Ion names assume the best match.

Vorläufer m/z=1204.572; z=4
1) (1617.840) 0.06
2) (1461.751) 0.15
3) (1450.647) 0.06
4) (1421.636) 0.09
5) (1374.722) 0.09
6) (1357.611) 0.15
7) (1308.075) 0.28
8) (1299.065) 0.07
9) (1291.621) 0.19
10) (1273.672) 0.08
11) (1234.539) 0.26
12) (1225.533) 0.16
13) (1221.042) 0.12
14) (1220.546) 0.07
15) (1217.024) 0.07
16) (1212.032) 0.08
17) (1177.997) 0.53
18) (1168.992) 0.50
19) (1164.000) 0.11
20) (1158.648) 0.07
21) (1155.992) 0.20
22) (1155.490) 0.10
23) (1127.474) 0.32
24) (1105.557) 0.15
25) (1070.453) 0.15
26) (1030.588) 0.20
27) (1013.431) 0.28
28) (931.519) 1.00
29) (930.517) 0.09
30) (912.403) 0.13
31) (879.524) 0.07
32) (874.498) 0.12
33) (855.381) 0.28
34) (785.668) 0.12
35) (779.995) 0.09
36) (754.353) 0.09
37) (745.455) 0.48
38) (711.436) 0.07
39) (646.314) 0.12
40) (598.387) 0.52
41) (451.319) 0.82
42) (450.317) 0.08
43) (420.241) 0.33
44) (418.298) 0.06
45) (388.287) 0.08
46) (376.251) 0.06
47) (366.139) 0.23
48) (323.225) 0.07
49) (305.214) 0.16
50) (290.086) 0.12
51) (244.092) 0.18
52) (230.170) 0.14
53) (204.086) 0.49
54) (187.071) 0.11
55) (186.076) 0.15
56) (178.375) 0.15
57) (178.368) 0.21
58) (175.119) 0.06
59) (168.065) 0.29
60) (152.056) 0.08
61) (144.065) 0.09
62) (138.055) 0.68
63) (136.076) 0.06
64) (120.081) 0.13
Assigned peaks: 451.319 y1 +K(+304.21) | 598.387 y2 +F | 745.455 y3 +F | 874.498 y4 +E | 931.519 y5 +G | 1030.588 y6 +V | 1158.648 y7 +Q | 1273.672 y8 +D | 1374.722 y9 +T | 1461.751 y10 +S | 1617.840 y12 +GV | 420.241 b1 +(+304.21)-D | 1105.557 b7 | 1291.621 b9 +AD | 646.314 b9(2+) | 754.353 b11(2+) +SE | 855.381 b13(2+) +SD | 912.403 b14(2+) +N | 1013.431 b16(2+) +SD | 1070.453 b17(2+) +N | 1127.474 b18(2+) +N | 1177.997 b19(2+) +T | 1234.539 b20(2+) +I | 1308.075 b21(2+) +F | 1357.611 b22(2+) +V | 1421.636 b23(2+) +Q | 1168.992 b19-H2O(2+) | 1225.533 b20-H2O(2+) | 1299.065 b21-H2O(2+) | 187.071 int DA | 244.092 int DQ | 120.081 imm. F | 136.076 imm. Y | 305.214 cleaved tag
Potential peptides:
#1 (+304.21)-DYGPRPDADSESDNSDNNTIFVQGLGEGVSTDQVGEFFK(+304.21) [firm]
Modified residues: a TMTpro tag on the N-terminus and a TMTpro tag on K39; Calculated monoisotopic mass: 4814.2717 Da; Explained intensity: 66%; Cleavages seen: 25 of 38; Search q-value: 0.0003; Organism: Mus musculus

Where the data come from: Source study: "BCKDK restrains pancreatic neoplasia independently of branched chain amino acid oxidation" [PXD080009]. The sample under study is from Mus musculus. Protein cleavage by trypsin. The instrument in this experiment was Orbitrap Fusion Lumos; ions were fragmented by HCD.